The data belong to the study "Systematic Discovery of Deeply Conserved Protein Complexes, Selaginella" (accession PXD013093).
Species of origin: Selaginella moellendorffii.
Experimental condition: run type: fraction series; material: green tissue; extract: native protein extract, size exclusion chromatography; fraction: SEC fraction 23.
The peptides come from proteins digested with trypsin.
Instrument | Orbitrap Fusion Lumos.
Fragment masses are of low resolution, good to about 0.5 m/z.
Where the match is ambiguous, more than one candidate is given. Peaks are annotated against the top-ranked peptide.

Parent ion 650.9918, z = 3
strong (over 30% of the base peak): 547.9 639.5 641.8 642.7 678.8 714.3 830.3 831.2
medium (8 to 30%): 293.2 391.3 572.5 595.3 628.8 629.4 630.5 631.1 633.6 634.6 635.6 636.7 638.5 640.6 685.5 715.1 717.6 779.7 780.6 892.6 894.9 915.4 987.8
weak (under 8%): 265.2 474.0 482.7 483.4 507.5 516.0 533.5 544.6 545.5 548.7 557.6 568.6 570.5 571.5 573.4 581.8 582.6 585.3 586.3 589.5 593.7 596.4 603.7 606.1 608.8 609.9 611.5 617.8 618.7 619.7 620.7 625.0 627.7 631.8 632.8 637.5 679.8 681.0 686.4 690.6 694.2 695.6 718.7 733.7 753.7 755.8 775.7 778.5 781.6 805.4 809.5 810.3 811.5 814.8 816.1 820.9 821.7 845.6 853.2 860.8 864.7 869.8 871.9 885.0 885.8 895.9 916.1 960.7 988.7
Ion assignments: {"572.5": "y9 2+", "628.8": "y10 2+ +L", "678.8": "y11 2+ +V", "714.3": "y12 2+ +A", "779.7": "y13 2+ +M", "830.3": "y14 2+ +T", "894.9": "y15 2+ +E", "293.2": "b2 +YE"}
Rank 1: YETMAVLRPDITEEQR (98%)
Mods: none
Chemical formula: C83H135N23O29S
Error: +1.0 ppm
Matched intensity: 23%
Precursor neutral mass: 1949.954 Da
Order taken from the database: R8-R16